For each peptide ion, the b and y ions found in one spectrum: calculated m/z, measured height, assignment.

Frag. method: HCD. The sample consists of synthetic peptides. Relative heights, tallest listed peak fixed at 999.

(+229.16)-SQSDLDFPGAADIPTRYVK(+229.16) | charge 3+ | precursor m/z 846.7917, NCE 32
317.202(40)[b1] 376.276(50)[y1] 445.261(40)[b2] 475.344(20)[y2] 496.808(60)[y6++] 532.293(20)[b3] 553.350(999)[y7++] 610.864(20)[y8++]
638.407(20)[y3] 647.320(120)[b4] 758.938(90)[y12++] 760.404(20)[b5] 832.472(350)[y13++] 875.431(250)[b6] 889.986(20)[y14++] 946.528(70)[y15++]
992.609(20)[y6] 1004.041(10)[y16++] 1022.499(90)[b7] 1047.557(20)[y17++] 1105.693(10)[y7] 1111.586(10)[y18++] 1433.675(70)[b12]

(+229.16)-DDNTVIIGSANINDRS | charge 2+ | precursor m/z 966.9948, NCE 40
262.151(999)[y2] 345.197(509)[b1] 377.178(100)[y3] 460.224(899)[b2] 491.221(110)[y4] 574.267(380)[b3] 604.305(80)[y5] 675.315(859)[b4]
718.348(60)[y6] 774.383(969)[b5] 789.385(90)[y7] 876.417(60)[y8] 887.467(589)[b6] 933.438(270)[y9] 1000.551(160)[b7] 1046.522(200)[y10]
1057.573(60)[b8] 1159.607(180)[y11] 1258.675(120)[y12] 1329.685(40)[b11] 1473.766(90)[y14]

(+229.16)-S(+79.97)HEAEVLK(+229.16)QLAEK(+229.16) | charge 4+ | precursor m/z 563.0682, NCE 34
267.617(80)[b2++] 288.681(20)[y3++] 332.139(380)[b3++] 367.657(340)[b4++] 376.276(320)[y1] 397.169(20)[b1] 432.179(989)[b5++] 478.258(809)[b8+++]
481.713(500)[b6++] 505.318(450)[y2] 520.944(450)[b9+++] 534.227(40)[b2] 538.255(50)[b7++] 576.355(999)[y3] 587.882(589)[y6++] 644.424(549)[y7++]
663.270(60)[b3] 689.440(230)[y4] 693.958(230)[y8++] 716.884(170)[b8++] 734.307(40)[b4] 758.479(240)[y9++] 780.913(80)[b9++] 793.998(200)[y10++]
817.498(130)[y5] 837.455(20)[b10++] 863.350(80)[b5] 962.418(40)[b6]

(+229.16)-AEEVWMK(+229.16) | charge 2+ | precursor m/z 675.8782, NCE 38
301.207(350)[b1] 376.276(679)[y1] 430.250(400)[b2] 507.316(460)[y2] 559.292(999)[b3] 658.361(849)[b4] 693.396(460)[y3] 792.464(230)[y4]
844.440(320)[b5] 921.507(110)[y5] 975.481(120)[b6] 1050.549(100)[y6]

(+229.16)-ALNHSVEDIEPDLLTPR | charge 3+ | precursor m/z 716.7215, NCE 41
175.119(80)[y1] 272.172(170)[y2] 301.207(150)[b1] 333.200(440)[b4++] 373.219(60)[y3] 376.716(400)[b5++] 414.291(210)[b2] 426.250(40)[b6++]
486.303(50)[y4] 490.772(60)[b7++] 528.334(999)[b3] 548.285(190)[b8++] 599.388(340)[y5] 665.393(80)[b4] 714.414(50)[y6] 752.425(40)[b5]
811.467(240)[y7] 940.510(40)[y8] 1053.594(50)[y9] 1095.563(20)[b8] 1168.621(30)[y10] 1297.663(30)[y11] 1396.732(10)[y12]

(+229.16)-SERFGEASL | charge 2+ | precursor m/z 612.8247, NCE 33
132.102(190)[y1] 219.134(529)[y2] 290.171(70)[y3] 317.202(70)[b1] 375.211(80)[b4++] 403.722(70)[b5++] 446.245(170)[b2] 468.243(999)[b6++]
503.761(420)[b7++] 547.277(849)[b8++] 602.346(70)[b3] 623.304(30)[y6] 779.405(140)[y7] 806.436(20)[b5] 908.447(60)[y8] 935.478(90)[b6]
1006.516(50)[b7] 1093.548(30)[b8]